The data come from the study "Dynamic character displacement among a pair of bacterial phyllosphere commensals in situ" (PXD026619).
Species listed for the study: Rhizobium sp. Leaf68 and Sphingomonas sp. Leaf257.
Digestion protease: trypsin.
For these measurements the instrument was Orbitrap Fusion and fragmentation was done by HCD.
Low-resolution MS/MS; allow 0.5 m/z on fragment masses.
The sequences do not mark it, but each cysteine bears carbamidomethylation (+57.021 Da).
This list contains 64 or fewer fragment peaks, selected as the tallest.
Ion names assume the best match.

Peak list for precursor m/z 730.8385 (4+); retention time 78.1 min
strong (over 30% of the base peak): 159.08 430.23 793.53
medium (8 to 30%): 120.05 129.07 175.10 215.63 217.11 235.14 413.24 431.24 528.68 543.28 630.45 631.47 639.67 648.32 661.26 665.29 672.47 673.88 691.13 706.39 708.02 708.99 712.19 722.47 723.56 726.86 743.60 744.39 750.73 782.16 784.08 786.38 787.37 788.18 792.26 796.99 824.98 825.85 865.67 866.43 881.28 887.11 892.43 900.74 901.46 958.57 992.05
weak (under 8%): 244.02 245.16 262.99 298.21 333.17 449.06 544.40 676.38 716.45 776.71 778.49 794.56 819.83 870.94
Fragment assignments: y1 +R (175.10), y3 +SA (333.17), y4 +P (430.23), y4(2+) (215.63), y5 +L (543.28), y6 +E (672.47), y7 +N (786.38), y8 +D (901.46), y12(2+) (723.56), y14(2+) +FH (865.67), y16(2+) +DA (958.57), b2 +DF (262.99), b3 +W (449.06), b5 +KA (648.32), b7 +ED (892.43), b19(3+) (793.53), y4-17 (413.24), b2-18 (245.16), a2 (235.14), immonium F (120.05), immonium W (159.08), y4 isotope (431.24), y5 isotope (544.40)
Ranked matches:
1. DFWKAEDIDAFHRMEQDNELPSAR	very strong
Formula: C127H186N36O42S | Calculated mass: 2919.3246 Da | Precursor error: +0.1 ppm | Explained intensity: 49% | Bonds covered: 14 of 23 | Order not fixed by the main ion series: D1-F2, K4-A5, E6-D7, D9-A10, F11-H12, R13-Q16, S22-A23